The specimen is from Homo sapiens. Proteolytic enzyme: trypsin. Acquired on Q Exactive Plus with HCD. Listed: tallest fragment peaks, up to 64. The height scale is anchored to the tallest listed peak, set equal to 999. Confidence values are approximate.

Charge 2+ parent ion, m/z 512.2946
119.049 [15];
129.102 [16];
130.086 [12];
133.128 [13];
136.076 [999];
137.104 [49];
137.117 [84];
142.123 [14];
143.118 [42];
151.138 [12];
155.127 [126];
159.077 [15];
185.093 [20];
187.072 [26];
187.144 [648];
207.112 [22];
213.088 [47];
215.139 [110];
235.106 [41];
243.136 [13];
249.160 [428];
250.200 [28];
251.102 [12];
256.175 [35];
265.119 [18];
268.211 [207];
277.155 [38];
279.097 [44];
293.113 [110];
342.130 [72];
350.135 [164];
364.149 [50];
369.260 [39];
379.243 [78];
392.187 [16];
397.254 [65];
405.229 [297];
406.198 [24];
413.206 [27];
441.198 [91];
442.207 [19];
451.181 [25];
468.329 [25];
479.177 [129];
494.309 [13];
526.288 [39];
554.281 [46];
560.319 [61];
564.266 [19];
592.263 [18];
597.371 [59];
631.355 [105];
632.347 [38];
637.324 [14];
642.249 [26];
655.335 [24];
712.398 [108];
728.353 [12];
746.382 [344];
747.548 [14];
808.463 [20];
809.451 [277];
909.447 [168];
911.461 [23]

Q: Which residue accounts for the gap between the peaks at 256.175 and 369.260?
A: Peak-to-peak difference 113.085; matches leucine or isoleucine (L/I), residue mass 113.084.

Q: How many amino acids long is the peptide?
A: Length: 9 residues.

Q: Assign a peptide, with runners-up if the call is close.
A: TLPDEVLTK(+8) [99%]

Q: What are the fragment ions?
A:
  137.12 y1-H2O+
  155.13 y1+
  187.14 a2+
  215.14 b2+
  256.18 y2+
  342.13 internal PDE
  369.26 y3+
  405.23 y7++
  441.20 internal PDEV
  468.33 y4+
  554.28 internal PDEVL
  597.37 y5+
  637.32 b6-H2O+
  655.34 b6+
  712.40 y6+
  809.45 y7+

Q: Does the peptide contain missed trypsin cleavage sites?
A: There are none.